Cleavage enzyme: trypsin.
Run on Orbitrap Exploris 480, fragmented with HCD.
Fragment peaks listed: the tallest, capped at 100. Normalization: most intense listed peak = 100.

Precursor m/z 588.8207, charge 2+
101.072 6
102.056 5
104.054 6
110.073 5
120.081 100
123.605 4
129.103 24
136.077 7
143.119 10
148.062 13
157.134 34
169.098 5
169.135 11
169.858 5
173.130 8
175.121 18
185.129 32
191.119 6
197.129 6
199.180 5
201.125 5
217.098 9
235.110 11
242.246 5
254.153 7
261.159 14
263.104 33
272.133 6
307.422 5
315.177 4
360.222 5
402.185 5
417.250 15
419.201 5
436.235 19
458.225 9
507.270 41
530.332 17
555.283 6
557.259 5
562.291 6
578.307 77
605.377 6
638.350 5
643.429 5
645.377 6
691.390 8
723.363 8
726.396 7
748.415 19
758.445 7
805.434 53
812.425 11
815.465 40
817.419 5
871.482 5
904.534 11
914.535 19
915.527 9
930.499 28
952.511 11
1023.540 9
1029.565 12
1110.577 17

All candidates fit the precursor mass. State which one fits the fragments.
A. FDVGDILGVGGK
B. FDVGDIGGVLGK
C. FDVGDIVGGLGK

Answer: A

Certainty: 99%
Ion assignments:
120.081 → immonium F
815.465 → y9
263.104 → b2
129.103 → y1-H2O
914.535 → y10
530.332 → y6
417.250 → y5
261.159 → y3
1029.565 → y11
235.110 → a2
758.445 → y8
817.419 → b8
360.222 → y4
Likely co-fragmented peptide: ALASDPVSAFGGIAAFNR (3+, m/z 588.65): y1 175.121, b2 185.129, y3 436.235, b5 458.225, y4 507.270, b6 555.283, y5 578.307, y6 691.390, y7 748.415, y8 805.434, y9 952.511, y10 1023.540, y11 1110.577